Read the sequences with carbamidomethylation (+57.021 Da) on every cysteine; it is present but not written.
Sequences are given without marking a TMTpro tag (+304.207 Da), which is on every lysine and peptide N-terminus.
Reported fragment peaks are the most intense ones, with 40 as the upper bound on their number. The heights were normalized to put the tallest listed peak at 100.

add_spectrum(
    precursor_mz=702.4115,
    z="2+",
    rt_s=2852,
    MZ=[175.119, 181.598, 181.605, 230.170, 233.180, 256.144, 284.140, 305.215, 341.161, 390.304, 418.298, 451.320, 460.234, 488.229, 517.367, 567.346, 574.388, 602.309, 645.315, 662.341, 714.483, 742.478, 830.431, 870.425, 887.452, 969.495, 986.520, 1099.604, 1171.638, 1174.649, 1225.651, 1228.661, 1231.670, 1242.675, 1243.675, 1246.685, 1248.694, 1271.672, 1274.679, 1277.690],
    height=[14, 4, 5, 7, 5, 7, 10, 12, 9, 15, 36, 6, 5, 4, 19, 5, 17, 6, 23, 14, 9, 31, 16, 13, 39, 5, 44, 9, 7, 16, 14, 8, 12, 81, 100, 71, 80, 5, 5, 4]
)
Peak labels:
| m/z | ion |
|---|---|
| 175.12 | y1 |
| 662.34 | y5 |
| 830.43 | y7 |
| 887.45 | y8 |
| 986.52 | y9 |
| 418.30 | b1 |
| 517.37 | b2 |
| 574.39 | b3 |
| 742.48 | b5 |
| 645.32 | y5-NH3 |
| 870.43 | y8-NH3 |
| 969.50 | y9-NH3 |
| 390.30 | a1 |
| 714.48 | a5 |
| 341.16 | internal PWG |
| 488.23 | internal PWGF |
| 305.22 | tag ion |
Best match: LVGPAPWGFR
Reliability: secure, 99%
PTMs: only the fixed ones | Elemental formula: C62[13C]7H103N15[15N]2O14 | Share of listed intensity explained: 40% | Cleavages seen: 5 of 9 | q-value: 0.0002 | Taxon: Mus musculus | Precursor neutral mass: 1402.808 Da | Termini: one end was not made by the enzyme | Stretches of unproven order: P4-A5, P6-F9

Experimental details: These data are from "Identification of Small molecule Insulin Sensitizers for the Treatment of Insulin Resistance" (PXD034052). The sample analysed here came from Mus musculus. Conditions of this sample: multiplex: pooled TMTpro-16plex channels of mixed experimental conditions. Proteins were digested with trypsin. The fragmentation method was HCD, and the measurements were made on Orbitrap Eclipse.